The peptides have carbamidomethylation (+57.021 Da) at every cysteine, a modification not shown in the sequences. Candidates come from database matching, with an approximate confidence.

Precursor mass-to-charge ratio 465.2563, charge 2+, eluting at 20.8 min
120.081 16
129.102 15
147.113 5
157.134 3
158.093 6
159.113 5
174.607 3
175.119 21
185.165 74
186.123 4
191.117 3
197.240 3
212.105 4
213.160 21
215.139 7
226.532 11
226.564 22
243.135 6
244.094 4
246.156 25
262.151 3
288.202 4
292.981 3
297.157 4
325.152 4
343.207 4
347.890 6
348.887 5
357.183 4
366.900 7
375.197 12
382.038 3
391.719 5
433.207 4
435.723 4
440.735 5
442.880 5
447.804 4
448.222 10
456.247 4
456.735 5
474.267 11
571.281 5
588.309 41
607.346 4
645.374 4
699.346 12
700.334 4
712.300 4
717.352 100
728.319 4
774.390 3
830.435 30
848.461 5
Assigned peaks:
175.119  y1
246.156  y2
375.197  y3
474.267  y4
588.309  y5
717.352  y6
830.435  y7
213.160  b2
456.247  b4
158.093  y1-NH3
571.281  y5-NH3
699.346  y6-H2O
185.165  a2
215.139  internal LE-CO
243.135  internal LE
244.094  internal EN
Top candidate: VLENVEAR (firm, 99%)
PTMs: none; Calculated monoisotopic mass: 928.4978 Da; Protein match: 4-aminobutyrate aminotransferase (FOMPIDRAFT_38932, S8G2K4); Precursor neutral mass: 928.498 Da; Order not fixed by the main ion series: none

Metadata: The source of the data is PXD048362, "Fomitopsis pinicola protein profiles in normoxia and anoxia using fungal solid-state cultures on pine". The analysed material came from Fomitopsis pinicola. Digestion of the proteins employed trypsin. Acquisition was done on Orbitrap Exploris 480.